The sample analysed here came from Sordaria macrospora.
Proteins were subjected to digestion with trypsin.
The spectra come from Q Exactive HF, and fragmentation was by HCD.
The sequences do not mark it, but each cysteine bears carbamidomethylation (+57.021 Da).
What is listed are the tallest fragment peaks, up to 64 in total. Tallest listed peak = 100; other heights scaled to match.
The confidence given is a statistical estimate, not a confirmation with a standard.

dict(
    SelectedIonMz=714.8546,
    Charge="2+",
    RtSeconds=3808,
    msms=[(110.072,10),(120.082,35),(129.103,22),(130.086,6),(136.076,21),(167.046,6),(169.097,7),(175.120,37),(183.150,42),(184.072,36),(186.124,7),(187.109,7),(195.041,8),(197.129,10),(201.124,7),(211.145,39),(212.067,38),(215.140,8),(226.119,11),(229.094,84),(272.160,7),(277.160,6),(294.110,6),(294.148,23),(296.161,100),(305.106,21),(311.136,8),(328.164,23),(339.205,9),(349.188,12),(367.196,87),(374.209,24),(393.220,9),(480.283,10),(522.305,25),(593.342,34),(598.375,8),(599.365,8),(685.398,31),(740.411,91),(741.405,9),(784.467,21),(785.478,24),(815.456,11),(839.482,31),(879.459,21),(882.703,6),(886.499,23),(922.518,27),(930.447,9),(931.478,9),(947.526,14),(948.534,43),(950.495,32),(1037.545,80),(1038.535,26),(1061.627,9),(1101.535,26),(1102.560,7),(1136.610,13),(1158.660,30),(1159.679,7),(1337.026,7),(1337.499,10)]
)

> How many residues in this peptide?
12 residues in total.

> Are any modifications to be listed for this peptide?
Yes, namely oxidation on M5.

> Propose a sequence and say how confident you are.
NNVDM(+15.99)VFASFIR 0.99

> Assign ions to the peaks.
120.082: Imm-F; 175.120: y1; 212.067: b2-NH3; 229.094: b2; 311.136: b3-NH3; 328.164: b3; 522.305: y4; 593.342: y5; 740.411: y6; 839.482: y7; 922.518: y8-CH4SO; 1037.545: y9-CH4SO; 1101.535: y9; 1136.610: y10-CH4SO

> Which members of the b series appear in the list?
b2 and b3.

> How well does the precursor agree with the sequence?
The error is +5.5 ppm, given a calculated m/z of 714.8506.

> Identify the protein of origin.
Pyruvate kinase (SMACR_04927, A0A8S8ZME6), residues 218 to 229.